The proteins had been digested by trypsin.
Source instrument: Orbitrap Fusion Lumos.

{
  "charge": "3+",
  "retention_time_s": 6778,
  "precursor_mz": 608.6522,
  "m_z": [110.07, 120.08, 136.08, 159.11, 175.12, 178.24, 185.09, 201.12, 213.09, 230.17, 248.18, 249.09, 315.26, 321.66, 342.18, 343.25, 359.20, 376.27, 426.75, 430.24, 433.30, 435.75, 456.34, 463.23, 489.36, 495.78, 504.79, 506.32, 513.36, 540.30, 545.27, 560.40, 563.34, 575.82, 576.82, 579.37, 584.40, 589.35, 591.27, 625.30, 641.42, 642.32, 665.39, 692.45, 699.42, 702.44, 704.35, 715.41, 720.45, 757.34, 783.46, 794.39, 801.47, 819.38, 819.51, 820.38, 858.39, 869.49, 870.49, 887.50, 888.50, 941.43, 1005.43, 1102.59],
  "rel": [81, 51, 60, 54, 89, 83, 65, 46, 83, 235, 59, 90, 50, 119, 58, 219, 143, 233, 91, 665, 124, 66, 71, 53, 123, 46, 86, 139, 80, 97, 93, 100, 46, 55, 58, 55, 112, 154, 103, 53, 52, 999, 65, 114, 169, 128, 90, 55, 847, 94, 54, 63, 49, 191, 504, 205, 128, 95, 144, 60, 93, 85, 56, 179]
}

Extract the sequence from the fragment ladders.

Precursor neutral mass is 1822.935 Da (m/z 608.6522, charge state 3+).

The y ladder begins at 19.018 (water plus a proton) and is read from the C-terminus:
y1 175.12: +156.10 = R
y3 359.20: +184.08 = possibly P + S
y4 430.24: +71.04 = A
y5 545.27: +115.03 = D
y6 642.32: +97.05 = P
y7 757.34: +115.02 = D
y8 858.39: +101.05 = T
y9 1005.43: +147.04 = M(+15.99)
Delta (MH+ - last y): 818.51 = an unresolved gap

b series, reading in from the N-terminus, initial value a proton (1.007):
b1 343.25: +342.24 = L/I with the terminal +229.16
b2 506.32: +163.07 = Y
b4 720.45: +214.13 = possibly L/I + T
b5 819.51: +99.06 = V

The steps fix (tmt)-LY(214.13 Da)VM(ox)TDPDA(184.08 Da)R, where a mass stands for residues that they leave open. Read L as L or I.

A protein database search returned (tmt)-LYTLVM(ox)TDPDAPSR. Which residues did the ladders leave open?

TL accounts for the 214.13 gap (calc. 214.132).
PS accounts for the 184.08 gap (calc. 184.085).
Peptide mass: 1822.934 Da (calculated).

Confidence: 0.99
Labelled peaks:
- y1, 175.12
- y3, 359.20
- y4, 430.24
- y5, 545.27
- y6, 642.32
- y6^2, 321.66
- y7, 757.34
- y8, 858.39
- y9, 1005.43
- b1, 343.25
- b2, 506.32
- b4, 720.45
- b5, 819.51
- y3-NH3, 342.18
- y6-NH3, 625.30
- y9-CH4SO, 941.43
- b3-H2O, 589.35
- b4-H2O, 702.44
- a1, 315.26
- a3, 579.37
- a4, 692.45
- PS internal, 185.09
- DP internal, 213.09
- M(ox)T internal, 249.09
- Y immonium, 136.08
- whole tag, 230.17